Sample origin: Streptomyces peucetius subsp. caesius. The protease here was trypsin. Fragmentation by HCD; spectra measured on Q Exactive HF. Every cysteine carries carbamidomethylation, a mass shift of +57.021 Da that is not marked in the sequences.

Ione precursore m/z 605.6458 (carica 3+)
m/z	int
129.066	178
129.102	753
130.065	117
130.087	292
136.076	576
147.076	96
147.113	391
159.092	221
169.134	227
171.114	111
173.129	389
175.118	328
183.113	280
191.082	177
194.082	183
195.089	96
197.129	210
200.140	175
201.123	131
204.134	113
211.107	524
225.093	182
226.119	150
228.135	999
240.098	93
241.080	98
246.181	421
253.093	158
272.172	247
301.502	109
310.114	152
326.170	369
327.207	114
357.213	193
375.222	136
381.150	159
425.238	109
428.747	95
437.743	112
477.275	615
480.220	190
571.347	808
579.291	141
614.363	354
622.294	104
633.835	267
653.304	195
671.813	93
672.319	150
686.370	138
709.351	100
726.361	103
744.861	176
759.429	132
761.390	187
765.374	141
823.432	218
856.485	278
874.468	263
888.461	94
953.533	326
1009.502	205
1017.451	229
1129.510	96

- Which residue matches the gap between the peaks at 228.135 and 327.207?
  Measured gap 99.072 versus residue mass 99.068: a match to valine (V).

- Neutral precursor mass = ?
  Using (m/z − 1.00728) × 3, the mass is 1813.916 Da.

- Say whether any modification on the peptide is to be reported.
  No, none to report.

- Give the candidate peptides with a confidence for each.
  1. VQVAGHDVWHDPVEVK (prob. 99%)

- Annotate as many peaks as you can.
  129.102 y1-H2O, 130.087 y1-NH3, 147.113 y1, 159.092 imm W, 200.140 a2, 211.107 b2-NH3, 228.135 b2, 246.181 y2, 310.114 int(GHD), 326.170 int(PVE), 327.207 b3, 357.213 y3-H2O, 375.222 y3, 381.150 int(AGHD), 425.238 int(PVEV), 571.347 y5, 672.319 y11-NH3++, 686.370 y6, 709.351 y12++, 744.861 y13++, 823.432 y7, 1009.502 y8

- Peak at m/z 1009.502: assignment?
  m/z 1009.502 = y8; the last 8 residues (WHDPVEVK), charge 1+.

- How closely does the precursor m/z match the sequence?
  theoretical_mz=605.6443; error=+2.4 ppm.

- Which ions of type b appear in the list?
  b2 and b3.